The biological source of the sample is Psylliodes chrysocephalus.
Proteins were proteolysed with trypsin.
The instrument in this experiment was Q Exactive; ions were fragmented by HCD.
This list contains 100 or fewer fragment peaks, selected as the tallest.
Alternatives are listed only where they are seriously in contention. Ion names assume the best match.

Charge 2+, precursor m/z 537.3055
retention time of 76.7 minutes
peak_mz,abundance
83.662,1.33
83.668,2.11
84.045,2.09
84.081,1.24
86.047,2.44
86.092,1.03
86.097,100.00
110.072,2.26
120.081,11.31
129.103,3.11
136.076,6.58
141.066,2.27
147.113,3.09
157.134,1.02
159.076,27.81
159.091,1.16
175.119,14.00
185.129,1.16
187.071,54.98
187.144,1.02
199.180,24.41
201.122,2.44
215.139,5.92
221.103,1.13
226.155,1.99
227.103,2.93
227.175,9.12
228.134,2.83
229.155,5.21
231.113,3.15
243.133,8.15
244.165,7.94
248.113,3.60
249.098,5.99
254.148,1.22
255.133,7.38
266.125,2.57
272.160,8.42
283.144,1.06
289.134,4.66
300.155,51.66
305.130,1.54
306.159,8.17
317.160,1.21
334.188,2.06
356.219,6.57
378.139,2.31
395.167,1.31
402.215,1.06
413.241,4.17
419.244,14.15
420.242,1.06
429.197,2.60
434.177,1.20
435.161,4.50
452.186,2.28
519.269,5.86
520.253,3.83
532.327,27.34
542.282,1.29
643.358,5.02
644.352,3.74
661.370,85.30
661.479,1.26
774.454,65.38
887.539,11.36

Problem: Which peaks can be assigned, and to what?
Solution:
y1 +R 175.119
y2 +M 306.159
y3 +I 419.244
y4 +L 532.327
y5 +E 661.370
y6 +I 774.454
y7 +L 887.539
b2 +DA 187.071
b3 +L 300.155
b4 +I 413.241
b5 +E 542.282
y2-NH3 289.134
y3-NH3 402.215
y5-H2O 643.358
a2 159.076
a3 272.160
int(AL-CO) 157.134
int(AL) 185.129
int(LI-CO) 199.180
int(IE-CO) 215.139
int(LI) 227.175
int(IE) 243.133
int(LIE) 356.219
imm(E-H2O) 84.045
imm(L/I) 86.097

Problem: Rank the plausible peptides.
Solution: DALIELIMR [near certain]

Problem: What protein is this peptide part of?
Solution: Protein unc-45 homolog B (PSYICH_LOCUS8269, A0A9P0G9S0), residues 302 to 310.

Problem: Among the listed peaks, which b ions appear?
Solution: b2, b3, b4 and b5.